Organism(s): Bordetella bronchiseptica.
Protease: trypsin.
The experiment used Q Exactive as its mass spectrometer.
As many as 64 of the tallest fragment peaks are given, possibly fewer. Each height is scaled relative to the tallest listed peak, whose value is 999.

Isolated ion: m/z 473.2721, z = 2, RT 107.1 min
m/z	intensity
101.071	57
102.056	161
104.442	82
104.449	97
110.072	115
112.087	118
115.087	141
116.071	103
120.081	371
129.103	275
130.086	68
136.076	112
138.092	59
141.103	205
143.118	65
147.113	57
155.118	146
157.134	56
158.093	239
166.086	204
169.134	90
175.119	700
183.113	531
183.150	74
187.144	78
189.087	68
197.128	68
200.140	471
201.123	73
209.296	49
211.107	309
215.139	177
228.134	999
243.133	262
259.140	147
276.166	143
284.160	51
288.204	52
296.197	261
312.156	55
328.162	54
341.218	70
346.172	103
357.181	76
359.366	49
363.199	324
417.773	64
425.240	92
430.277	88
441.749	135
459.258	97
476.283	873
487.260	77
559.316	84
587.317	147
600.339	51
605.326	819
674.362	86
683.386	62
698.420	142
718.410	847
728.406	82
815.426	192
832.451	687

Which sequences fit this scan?
INIELSTR - very high

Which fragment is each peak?
  102.056 E immonium
  112.087 R-NH3 immonium
  158.093 y1-NH3
  175.119 y1
  183.113 int(LS-H2O)
  189.087 int(ST)
  200.140 a2
  201.123 int(LS)
  211.107 b2-NH3
  215.139 int(IE-CO)
  228.134 b2
  243.133 int(IE)
  259.140 y2-NH3
  276.166 y2
  341.218 b3
  346.172 y3-NH3
  363.199 y3
  459.258 y4-NH3
  476.283 y4
  587.317 y5-H2O
  605.326 y5
  718.410 y6
  815.426 y7-NH3
  832.451 y7